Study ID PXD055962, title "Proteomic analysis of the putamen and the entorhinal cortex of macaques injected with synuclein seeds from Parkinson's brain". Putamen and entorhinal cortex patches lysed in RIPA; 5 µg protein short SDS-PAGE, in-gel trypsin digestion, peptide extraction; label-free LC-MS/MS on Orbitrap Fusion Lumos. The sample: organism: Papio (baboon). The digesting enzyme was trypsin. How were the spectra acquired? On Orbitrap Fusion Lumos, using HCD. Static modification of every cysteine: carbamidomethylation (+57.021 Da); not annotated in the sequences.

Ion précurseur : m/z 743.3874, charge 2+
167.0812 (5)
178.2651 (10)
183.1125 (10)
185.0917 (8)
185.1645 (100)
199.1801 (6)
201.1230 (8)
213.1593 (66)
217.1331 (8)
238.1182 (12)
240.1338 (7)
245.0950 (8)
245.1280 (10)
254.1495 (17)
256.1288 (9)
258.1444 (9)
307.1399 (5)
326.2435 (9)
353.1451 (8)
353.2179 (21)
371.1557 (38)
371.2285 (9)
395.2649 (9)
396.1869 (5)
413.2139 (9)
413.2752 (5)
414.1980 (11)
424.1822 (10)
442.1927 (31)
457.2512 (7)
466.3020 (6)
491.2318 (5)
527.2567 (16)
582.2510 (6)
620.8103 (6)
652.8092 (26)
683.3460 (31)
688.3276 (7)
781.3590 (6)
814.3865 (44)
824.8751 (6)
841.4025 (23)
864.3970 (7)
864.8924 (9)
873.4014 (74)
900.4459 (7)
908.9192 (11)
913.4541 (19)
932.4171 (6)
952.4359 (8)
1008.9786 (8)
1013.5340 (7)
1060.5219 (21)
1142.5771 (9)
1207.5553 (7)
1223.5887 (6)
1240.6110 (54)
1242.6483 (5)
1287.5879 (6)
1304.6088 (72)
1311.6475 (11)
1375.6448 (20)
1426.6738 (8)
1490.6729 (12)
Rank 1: PFVELDTNLPANR (prob. 0.90)
Formula: C66H104N18O21; Calculated mass: 1484.7623 Da; Precursor error: -1.4 ppm; Bonds covered: 6 of 12; Precursor neutral mass: 1484.760 Da; Residues the ladder does not order: P1-F2, D6-L9, P10-N12
Marked peaks: 217.1331 is a2; 245.1280 is b2; 457.2512 is y4; 900.4459 is y8; 1013.5340 is y9; 1142.5771 is y10; 1311.6475 is b12